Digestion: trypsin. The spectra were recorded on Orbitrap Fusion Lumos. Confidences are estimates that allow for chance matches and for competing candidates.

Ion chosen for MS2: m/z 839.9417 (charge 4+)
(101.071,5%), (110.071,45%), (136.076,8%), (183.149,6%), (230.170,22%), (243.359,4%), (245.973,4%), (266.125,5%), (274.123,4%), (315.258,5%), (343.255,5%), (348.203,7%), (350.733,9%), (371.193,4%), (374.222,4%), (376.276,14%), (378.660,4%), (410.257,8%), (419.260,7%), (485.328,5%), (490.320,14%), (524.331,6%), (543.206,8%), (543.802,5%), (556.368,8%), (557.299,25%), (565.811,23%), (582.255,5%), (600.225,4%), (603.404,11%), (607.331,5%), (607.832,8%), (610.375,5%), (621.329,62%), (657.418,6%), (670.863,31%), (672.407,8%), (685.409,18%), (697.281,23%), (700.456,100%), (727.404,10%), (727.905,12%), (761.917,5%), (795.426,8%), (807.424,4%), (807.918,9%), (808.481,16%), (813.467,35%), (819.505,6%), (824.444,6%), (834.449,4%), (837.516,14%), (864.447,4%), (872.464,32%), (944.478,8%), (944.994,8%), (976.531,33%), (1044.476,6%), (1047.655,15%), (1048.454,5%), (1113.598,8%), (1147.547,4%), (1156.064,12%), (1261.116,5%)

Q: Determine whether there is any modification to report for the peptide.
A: Yes. Modification(s): a TMT 6/10/11-plex tag on the N-terminus, carbamidomethylation on C12 and a TMT 6/10/11-plex tag on K26.

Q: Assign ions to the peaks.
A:
376.28 y1 +K(+229.16)
490.32 y2 +N
603.40 y3 +L
700.46 y4 +P
350.73 y4^2
837.52 y5 +H
419.26 y5^2
1047.66 y7 +PL
524.33 y7^2
795.43 y12^2
872.46 y14^2 +PG
343.26 b1 +(+229.16)-L
485.33 b3 +AA
556.37 b4 +A
685.41 b5 +E
813.47 b6 +Q
976.53 b7 +Y
1113.60 b8 +H
557.30 b8^2
621.33 b9^2 +Q
670.86 b10^2 +V
727.40 b11^2 +L
807.42 b12^2 +C(+57.02)
315.26 a1
657.42 a5
266.13 int HQ
274.12 int LC(+57.02)
348.20 int PLH
543.21 int PSQDD
582.26 int PGPSQD
101.07 immonium Q
110.07 immonium H
136.08 immonium Y
230.17 tag ion
727.91 b11^2 iso1

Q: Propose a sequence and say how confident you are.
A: (+229.16)-LAAAEQYHQVLC(+57.02)PGPSQDDPLHPLNK(+229.16), 0.99

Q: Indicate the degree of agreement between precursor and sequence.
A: The calculated m/z is 839.9420, so the error is -0.4 ppm.

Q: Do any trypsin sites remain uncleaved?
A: No, none.

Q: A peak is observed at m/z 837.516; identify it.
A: m/z 837.516 is assigned as y5, that is, the last 5 residues (HPLNK), charge 1+.

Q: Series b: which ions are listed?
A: b1, b3, b4, b5, b6, b7, b8, b9, b10, b11 and b12.